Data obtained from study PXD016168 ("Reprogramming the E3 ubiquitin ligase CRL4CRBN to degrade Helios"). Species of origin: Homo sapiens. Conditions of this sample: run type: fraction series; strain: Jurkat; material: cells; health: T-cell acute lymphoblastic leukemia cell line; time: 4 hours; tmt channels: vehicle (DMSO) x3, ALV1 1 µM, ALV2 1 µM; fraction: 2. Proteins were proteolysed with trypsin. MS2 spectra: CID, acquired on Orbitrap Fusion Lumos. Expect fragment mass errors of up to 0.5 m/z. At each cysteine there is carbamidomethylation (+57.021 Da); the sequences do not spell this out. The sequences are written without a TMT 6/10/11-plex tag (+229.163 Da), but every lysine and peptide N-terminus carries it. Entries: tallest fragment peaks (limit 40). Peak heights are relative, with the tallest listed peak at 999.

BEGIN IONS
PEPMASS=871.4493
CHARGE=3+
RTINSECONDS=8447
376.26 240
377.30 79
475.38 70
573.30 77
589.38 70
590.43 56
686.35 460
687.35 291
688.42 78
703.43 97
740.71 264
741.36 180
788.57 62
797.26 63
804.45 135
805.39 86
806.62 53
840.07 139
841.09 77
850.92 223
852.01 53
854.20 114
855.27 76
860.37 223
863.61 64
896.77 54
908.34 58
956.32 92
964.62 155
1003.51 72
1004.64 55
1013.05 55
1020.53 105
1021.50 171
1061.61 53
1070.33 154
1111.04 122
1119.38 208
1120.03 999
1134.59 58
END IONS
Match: DEVLPSSTCNFLSETNNVK
Probability correct: 0.99
Alternative assignments: -
Modifications: only the fixed ones; Formula: C106[13C]8H184N26[15N]2O39S; Cleavages seen: 11 of 18; Species: Homo sapiens; Order taken from the database: P5-F11, S13-E14
Interpreted peaks:
376.26	y1
475.38	y2
589.38	y3
703.43	y4
804.45	y5
1020.53	y7
1070.33	y17²⁺
1134.59	y18²⁺
573.30	b3
686.35	b4
740.71	b11²⁺
1119.38	b18²⁺
377.30	y1 13C
805.39	y5 13C